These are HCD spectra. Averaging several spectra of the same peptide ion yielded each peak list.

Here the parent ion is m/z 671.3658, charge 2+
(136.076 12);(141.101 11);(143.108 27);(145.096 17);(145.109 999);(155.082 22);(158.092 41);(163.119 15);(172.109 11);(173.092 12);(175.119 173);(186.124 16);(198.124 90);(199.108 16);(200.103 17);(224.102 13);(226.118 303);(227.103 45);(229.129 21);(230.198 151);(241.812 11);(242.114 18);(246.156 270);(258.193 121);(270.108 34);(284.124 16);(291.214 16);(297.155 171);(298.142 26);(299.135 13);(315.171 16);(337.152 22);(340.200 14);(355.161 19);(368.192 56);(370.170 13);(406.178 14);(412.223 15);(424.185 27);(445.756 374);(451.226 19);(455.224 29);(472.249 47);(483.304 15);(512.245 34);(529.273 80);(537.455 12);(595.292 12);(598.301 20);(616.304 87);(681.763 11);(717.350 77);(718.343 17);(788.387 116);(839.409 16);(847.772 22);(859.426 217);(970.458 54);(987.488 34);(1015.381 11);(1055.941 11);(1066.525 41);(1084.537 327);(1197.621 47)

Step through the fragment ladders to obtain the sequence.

For precursor m/z 671.3658 and charge 2+: neutral mass 1340.717 Da.

y-ion ladder, read starting at the C-terminus, from H2O plus a proton (19.018):
y1 175.119: +156.101 = R
y2 246.156: +71.037 = A
y4 472.249: +226.093 = a gap, perhaps E + P
y5 529.273: +57.024 = G
y6 616.304: +87.031 = S
y7 717.350: +101.046 = T
y8 788.387: +71.037 = A
y9 859.426: +71.039 = A
y10 987.488: +128.062 = Q
y11 1084.537: +97.049 = P
Beyond the last y ion, up to the whole peptide (MH+): 257.19 = L/I with the terminal +144.10

b series (read from the N-terminus; start 1.007, a proton):
b1 258.193: +257.186 = L/I with the terminal +144.10
b3 483.304: +225.111 = a gap, perhaps P + Q

That gives [iTRAQ4plex]-LPQAATSG<gap 226.093>AR; these steps do not settle the rest. Leu and Ile weigh the same, so both are written L.

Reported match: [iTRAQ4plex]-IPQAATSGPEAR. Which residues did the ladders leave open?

The gap of 226.093 is PE, calculated 226.095.
Its calculated mass is 1340.717 Da, and the precursor gives 1340.717.

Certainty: firm, 99%
Peak annotations:
internal AT-CO	145.096
tag ion	145.109
internal GP	155.082
y1-NH3	158.092
internal QA-CO	172.109
internal AT	173.092
y1	175.119
internal PQ-CO	198.124
internal PE-CO	199.108
internal QA	200.103
internal SGP-H2O	224.102
internal PQ	226.118
internal PE	227.103
y2-NH3	229.129
a1	230.198
internal SGP	242.114
y2	246.156
b1	258.193
internal GPE	284.124
internal PQA	297.155
internal PEA	298.142
internal GPEA	355.161
internal PQAA	368.192
y4-NH3	455.224
y4	472.249
b3	483.304
y5-NH3	512.245
y5	529.273
y6	616.304
y7	717.350
y7 13C	718.343
y8	788.387
y9	859.426
y10-NH3	970.458
y10	987.488
y11-H2O	1066.525
y11	1084.537